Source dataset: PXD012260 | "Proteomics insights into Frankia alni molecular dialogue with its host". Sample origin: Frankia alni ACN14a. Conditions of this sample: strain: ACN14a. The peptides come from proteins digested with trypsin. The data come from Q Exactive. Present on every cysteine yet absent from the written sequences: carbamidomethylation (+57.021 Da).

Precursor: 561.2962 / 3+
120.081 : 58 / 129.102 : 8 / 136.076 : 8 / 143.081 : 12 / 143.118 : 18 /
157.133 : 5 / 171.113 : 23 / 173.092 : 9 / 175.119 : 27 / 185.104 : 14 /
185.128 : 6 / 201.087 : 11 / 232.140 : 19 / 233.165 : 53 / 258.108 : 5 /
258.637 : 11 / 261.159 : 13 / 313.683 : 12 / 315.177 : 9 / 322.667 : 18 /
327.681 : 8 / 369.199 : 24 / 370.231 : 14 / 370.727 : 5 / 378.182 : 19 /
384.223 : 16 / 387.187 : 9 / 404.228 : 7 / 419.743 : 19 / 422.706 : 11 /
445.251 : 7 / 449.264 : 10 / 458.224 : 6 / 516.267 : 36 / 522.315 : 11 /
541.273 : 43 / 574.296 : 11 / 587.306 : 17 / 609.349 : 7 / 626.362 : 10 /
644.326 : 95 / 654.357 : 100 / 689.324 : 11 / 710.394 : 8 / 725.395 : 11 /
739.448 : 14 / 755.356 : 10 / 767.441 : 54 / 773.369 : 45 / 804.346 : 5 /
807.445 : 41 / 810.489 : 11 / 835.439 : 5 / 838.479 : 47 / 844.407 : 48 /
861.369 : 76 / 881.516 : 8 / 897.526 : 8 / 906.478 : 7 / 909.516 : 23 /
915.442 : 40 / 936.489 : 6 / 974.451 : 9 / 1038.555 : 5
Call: TGRPEIIAAEGAFHGR
P(correct): 0.99
PTMs: none
Elemental formula: C73H116N24O22
Calculated monoisotopic mass: 1680.8696 Da
Matched intensity: 69%
Organism: Frankia alni
Precursor neutral mass: 1680.867 Da
Stretches of unproven order: T1-R3, P4-E5
Labelled peaks:
immonium F: 120.081
internal AA: 143.081
internal IA-CO: 157.133
internal AE-CO: 173.092
y1: 175.119
y3^2: 185.104
internal IA: 185.128
internal AE: 201.087
y2: 232.140
internal AEG: 258.108
y4^2: 258.637
b3: 315.177
y6^2: 322.667
b6^2: 327.681
y3: 369.199
y7-H2O^2: 378.182
b7^2: 384.223
y7^2: 387.187
b8^2: 419.743
y8^2: 422.706
y9^2: 458.224
y4: 516.267
b5: 541.273
y5: 587.306
a6: 626.362
y6: 644.326
b6: 654.357
a7: 739.448
y7-H2O: 755.356
b7: 767.441
y7: 773.369
b8: 838.479
y8: 844.407
a9: 881.516
b9: 909.516
y9: 915.442
b10: 1038.555
Likely also present: FLGDDEGNVR (2+), giving b2 261.159, y4 445.251, y5 574.296, y6 689.324, y7 804.346, y8 861.369, y9 974.451